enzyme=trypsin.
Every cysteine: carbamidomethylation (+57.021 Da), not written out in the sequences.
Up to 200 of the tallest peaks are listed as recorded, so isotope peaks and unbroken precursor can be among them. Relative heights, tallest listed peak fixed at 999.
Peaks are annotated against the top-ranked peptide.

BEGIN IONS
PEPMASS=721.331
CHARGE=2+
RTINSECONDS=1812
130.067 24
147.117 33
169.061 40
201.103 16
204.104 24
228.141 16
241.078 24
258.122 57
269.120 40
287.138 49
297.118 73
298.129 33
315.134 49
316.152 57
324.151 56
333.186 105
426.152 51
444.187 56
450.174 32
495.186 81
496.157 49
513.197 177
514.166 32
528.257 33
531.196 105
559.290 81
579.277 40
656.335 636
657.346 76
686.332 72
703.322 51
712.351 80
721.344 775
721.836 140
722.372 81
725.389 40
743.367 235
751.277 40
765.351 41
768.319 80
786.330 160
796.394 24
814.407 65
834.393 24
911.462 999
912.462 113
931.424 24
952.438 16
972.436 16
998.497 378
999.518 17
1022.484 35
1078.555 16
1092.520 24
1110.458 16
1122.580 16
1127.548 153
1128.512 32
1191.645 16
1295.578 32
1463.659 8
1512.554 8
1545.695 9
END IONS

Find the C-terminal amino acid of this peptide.
K = lysine.

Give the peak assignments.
{"147.117": "y1 +K", "333.186": "y2 +W", "559.290": "y4 +PE", "656.335": "y5 +P", "743.367": "y6 +S", "814.407": "y7 +A", "911.462": "y8 +P", "998.497": "y9 +S", "1127.548": "y10 +E", "315.134": "b3 +EGQ", "444.187": "b4 +E", "531.196": "b5 +S", "786.330": "b8 +PAS", "1295.578": "b12", "725.389": "y6-H2O", "796.394": "y7-H2O", "169.061": "b2-H2O", "297.118": "b3-H2O", "426.152": "b4-H2O", "513.197": "b5-H2O", "514.166": "b5-NH3", "768.319": "b8-H2O", "287.138": "a3", "712.351": "precursor-H2O^2", "721.344": "precursor^2", "324.151": "int. PPE", "579.277": "int. PASPPE", "657.346": "y5+i", "721.836": "precursor^2+i", "912.462": "y8+i"}

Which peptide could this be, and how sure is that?
EGQESPASPPEWK
Est. probability: 99%
Competing matches: -

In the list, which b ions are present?
b3, b4, b5, b8 and b12.

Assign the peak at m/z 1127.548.
m/z 1127.548 = y10; the last 10 residues (ESPASPPEWK), charge 1+.

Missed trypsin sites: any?
No, none.